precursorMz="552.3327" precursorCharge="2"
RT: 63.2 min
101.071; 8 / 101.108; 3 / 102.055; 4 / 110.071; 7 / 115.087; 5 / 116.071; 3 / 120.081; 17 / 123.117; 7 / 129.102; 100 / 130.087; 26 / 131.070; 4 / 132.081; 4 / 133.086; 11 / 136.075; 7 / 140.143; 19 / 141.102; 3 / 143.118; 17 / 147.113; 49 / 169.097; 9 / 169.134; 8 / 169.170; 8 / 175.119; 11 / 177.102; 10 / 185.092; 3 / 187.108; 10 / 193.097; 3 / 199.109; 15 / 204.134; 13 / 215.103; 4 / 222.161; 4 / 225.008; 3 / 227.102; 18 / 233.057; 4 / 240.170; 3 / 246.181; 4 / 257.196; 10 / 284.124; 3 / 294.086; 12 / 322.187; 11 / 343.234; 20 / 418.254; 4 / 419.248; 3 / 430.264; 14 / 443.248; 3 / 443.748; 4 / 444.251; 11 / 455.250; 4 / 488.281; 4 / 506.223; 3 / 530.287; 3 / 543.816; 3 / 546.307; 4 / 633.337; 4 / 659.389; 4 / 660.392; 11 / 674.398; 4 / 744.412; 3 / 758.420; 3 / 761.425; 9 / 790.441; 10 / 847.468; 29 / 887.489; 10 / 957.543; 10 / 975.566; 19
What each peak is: 101.108 (a1); 120.081 (imm(F)); 129.102 (y1-H2O); 130.087 (y1-NH3); 147.113 (y1); 240.170 (b2-NH3); 246.181 (y2); 257.196 (b2); 343.234 (y3); 430.264 (y4); 488.281 (y9^2+); 543.816 (precursor-NH3^2+); 674.398 (b6); 744.412 (b7-NH3); 761.425 (b7); 790.441 (y7); 847.468 (y8); 957.543 (b9); 975.566 (y9)
Interpretation: KKGNFVSPVK
Confidence: almost certain, 99%
Bond coverage: 7 of 9; Protein: Pro-cathepsin H (CTSH, P09668); Species: Homo sapiens; Neutral mass: 1102.651 Da; Residues whose order the peaks leave open: N4-V6

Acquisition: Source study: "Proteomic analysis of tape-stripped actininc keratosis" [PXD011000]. The sample was prepared from Homo sapiens. Sample details: material: skin stratum corneum (tape strip); clinical group: normal skin. The protein sample was treated with trypsin for digestion. Instrument used: Q Exactive. Fragmentation used: HCD.